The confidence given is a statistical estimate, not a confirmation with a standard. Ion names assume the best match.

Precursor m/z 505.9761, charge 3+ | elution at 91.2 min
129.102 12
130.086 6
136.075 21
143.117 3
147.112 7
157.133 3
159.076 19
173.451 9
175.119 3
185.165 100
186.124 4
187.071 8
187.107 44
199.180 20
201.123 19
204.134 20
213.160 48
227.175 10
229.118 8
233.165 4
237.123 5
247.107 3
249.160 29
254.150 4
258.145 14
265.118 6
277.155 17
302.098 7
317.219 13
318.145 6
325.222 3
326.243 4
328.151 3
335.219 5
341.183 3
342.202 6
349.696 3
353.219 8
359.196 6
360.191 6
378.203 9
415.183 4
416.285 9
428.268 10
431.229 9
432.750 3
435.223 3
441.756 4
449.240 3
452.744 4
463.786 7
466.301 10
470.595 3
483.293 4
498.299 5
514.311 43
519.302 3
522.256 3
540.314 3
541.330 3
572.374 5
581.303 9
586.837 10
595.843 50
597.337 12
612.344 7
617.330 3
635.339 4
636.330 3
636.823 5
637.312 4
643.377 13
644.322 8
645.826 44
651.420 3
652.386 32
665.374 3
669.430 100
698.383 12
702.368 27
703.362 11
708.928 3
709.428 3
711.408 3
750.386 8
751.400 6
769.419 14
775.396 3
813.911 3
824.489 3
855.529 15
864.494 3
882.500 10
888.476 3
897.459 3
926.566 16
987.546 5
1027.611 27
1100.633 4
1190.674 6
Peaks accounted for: y(1) +K 147.11 | y(2) +G 204.13 | y(3) +I 317.22 | y(4) +V 416.29 | y(6) +GV 572.37 | y(7) +P 669.43 | y(7)++ 335.22 | y(8) +K[+58.0055] 855.53 | y(8)++ 428.27 | y(9) +A 926.57 | y(9)++ 463.79 | y(10) +T 1027.61 | y(10)++ 514.31 | y(11) +Y 1190.67 | y(11)++ 595.84 | y(12)++ +I 652.39 | y(13)++ +I 708.93 | b(2) +VI 213.16 | b(3) +I 326.24 | b(10) 1100.63 | y(1)-H2O 129.10 | y(1)-NH3 130.09 | y(2)-H2O 186.12 | y(2)-NH3 187.11 | y(11)-H2O++ 586.84 | b(6)-H2O 643.38 | a(2) 185.17 | II-CO internal 199.18 | II internal 227.18 | YT-CO internal 237.12 | YT-H2O internal 247.11 | IY-CO internal 249.16 | PGV internal 254.15 | AK[+58.0055] internal 258.15 | YT internal 265.12 | IY internal 277.16 | K[+58.0055]PG internal 341.18 | PGVV internal 353.22 | IYT-H2O internal 360.19 | IYT internal 378.20 | IYTA internal 449.24 | PGVVI internal 466.30 | YTAK[+58.0055] internal 522.26 | Imm-Y 136.08 | y(13)++ M+1 709.43
Peptide matches:
1) VIIYTAK[+58.0055]PGVVIGK [75%]
2) other [25%]
Precursor neutral mass: 1514.906 Da

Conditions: Study of urolithin metabolism by gut Enterocloster species. Cultures of E. asparagiformis, E. citroniae and E. pacaense were treated with urolithin M6 or DMSO vehicle, and untargeted proteomics was used to find proteins induced by the urolithin, leading to a 10-hydroxy urolithin dehydroxylase operon (uxd). Recorded for this sample: material: cell lysate; treatment: vehicle (DMSO); time: 4 h. For digestion, trypsin was used. These spectra were measured on Orbitrap Fusion.